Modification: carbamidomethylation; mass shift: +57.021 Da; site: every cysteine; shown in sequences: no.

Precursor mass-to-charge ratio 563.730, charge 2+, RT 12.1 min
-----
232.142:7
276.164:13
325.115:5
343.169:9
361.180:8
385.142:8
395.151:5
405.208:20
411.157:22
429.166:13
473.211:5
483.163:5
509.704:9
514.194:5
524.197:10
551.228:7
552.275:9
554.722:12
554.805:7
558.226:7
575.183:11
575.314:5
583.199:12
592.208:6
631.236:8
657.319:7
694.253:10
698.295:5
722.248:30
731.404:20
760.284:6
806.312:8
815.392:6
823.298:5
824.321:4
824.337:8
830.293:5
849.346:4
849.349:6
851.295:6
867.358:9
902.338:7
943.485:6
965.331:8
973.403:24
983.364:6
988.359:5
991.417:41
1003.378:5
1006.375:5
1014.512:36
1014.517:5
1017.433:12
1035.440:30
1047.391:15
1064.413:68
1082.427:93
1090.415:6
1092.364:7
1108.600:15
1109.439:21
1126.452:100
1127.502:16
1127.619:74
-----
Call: VCYQFETR + an aluminium ion in place of three protons (+23.958 Da) (site open)
Assignment confidence: 0.40
Other possibilities: anything else (prob. 0.60)
Ions assigned:
-----
232.142:7 (unassigned)
276.164:13 (y2+)
325.115:5 (unassigned)
343.169:9 (unassigned)
361.180:8 (unassigned)
385.142:8 (unassigned)
395.151:5 (unassigned)
405.208:20 (unassigned)
411.157:22 (y3-H2O+)
429.166:13 (y3+)
473.211:5 (unassigned)
483.163:5 (unassigned)
509.704:9 (unassigned)
514.194:5 (y7++)
524.197:10 (unassigned)
551.228:7 (b4+)
552.275:9 (unassigned)
554.722:12 (parent-H2O++)
554.805:7 (unassigned)
558.226:7 (y4-H2O+)
575.183:11 (unassigned)
575.314:5 (unassigned)
583.199:12 (unassigned)
592.208:6 (unassigned)
631.236:8 (unassigned)
657.319:7 (unassigned)
694.253:10 (unassigned)
698.295:5 (b5+)
722.248:30 (unassigned)
731.404:20 (unassigned)
760.284:6 (unassigned)
806.312:8 (unassigned)
815.392:6 (unassigned)
823.298:5 (a6+)
824.321:4 (unassigned)
824.337:8 (unassigned)
830.293:5 (unassigned)
849.346:4 (y6-H2O+)
849.349:6 (unassigned)
851.295:6 (b6+)
867.358:9 (y6+)
902.338:7 (unassigned)
943.485:6 (unassigned)
965.331:8 (unassigned)
973.403:24 (unassigned)
983.364:6 (unassigned)
988.359:5 (unassigned)
991.417:41 (unassigned)
1003.378:5 (unassigned)
1006.375:5 (unassigned)
1014.512:36 (unassigned)
1014.517:5 (unassigned)
1017.433:12 (unassigned)
1035.440:30 (unassigned)
1047.391:15 (unassigned)
1064.413:68 (unassigned)
1082.427:93 (unassigned)
1090.415:6 (unassigned)
1092.364:7 (unassigned)
1108.600:15 (unassigned)
1109.439:21 (unassigned)
1126.452:100 (parent+)
1127.502:16 (unassigned)
1127.619:74 (unassigned)
-----

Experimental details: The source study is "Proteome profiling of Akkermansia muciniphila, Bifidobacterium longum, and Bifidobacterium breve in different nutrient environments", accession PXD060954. The biological material was derived from Akkermansia muciniphila ATCC BAA-835. The sample was digested using trypsin. Spectrometer: timsTOF Pro.